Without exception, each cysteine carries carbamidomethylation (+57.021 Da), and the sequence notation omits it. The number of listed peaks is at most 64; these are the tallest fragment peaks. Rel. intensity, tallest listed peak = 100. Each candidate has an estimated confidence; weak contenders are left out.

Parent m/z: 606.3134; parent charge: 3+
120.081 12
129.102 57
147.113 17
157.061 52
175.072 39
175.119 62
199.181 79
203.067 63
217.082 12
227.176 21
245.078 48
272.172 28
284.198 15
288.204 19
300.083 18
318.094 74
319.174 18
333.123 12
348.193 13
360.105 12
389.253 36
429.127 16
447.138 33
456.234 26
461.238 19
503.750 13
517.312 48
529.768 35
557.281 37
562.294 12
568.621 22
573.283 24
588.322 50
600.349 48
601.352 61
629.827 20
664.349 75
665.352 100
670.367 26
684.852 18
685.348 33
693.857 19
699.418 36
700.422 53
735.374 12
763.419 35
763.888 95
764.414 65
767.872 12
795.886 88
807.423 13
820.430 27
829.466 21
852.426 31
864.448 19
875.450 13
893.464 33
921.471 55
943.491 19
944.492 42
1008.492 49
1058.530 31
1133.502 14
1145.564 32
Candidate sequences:
1) ILGM[Oxidation]QLSHGGHLTHGSR: 0.99
PTMs: oxidation on M4 | Calculated monoisotopic mass: 1815.9162 Da | Error: +1.2 ppm | Intensity explained: 39%
Ion assignments:
120.081 12 unassigned
129.102 57 unassigned
147.113 17 unassigned
157.061 52 unassigned
175.072 39 unassigned
175.119 62 y1
199.181 79 a2
203.067 63 unassigned
217.082 12 unassigned
227.176 21 b2
245.078 48 unassigned
272.172 28 unassigned
284.198 15 b3
288.204 19 unassigned
300.083 18 unassigned
318.094 74 unassigned
319.174 18 y3
333.123 12 GM[Oxidation]Q internal
348.193 13 unassigned
360.105 12 unassigned
389.253 36 unassigned
429.127 16 unassigned
447.138 33 unassigned
456.234 26 y4
461.238 19 y9^2
503.750 13 unassigned
517.312 48 unassigned
529.768 35 y10^2
557.281 37 y5
562.294 12 unassigned
568.621 22 y16^3
573.283 24 y11^2
588.322 50 unassigned
600.349 48 unassigned
601.352 61 unassigned
629.827 20 y12^2
664.349 75 unassigned
665.352 100 unassigned
670.367 26 y6
684.852 18 y13-H2O^2
685.348 33 y13-NH3^2
693.857 19 y13^2
699.418 36 unassigned
700.422 53 unassigned
735.374 12 unassigned
763.419 35 unassigned
763.888 95 y15-CH4SO^2
764.414 65 unassigned
767.872 12 unassigned
795.886 88 y15^2
807.423 13 y7
820.430 27 y16-CH4SO^2
829.466 21 unassigned
852.426 31 y16^2
864.448 19 y8
875.450 13 unassigned
893.464 33 unassigned
921.471 55 y9
943.491 19 unassigned
944.492 42 unassigned
1008.492 49 unassigned
1058.530 31 y10
1133.502 14 unassigned
1145.564 32 y11

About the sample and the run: Origin (species): Borreliella burgdorferi. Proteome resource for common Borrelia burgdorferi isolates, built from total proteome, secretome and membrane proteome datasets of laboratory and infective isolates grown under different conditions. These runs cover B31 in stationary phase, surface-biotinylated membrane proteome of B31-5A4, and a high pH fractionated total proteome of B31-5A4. Sample details: run type: fraction series; strain: B31-5A4; extract: total proteome, high pH reversed-phase fractionation; fraction: fraction 4.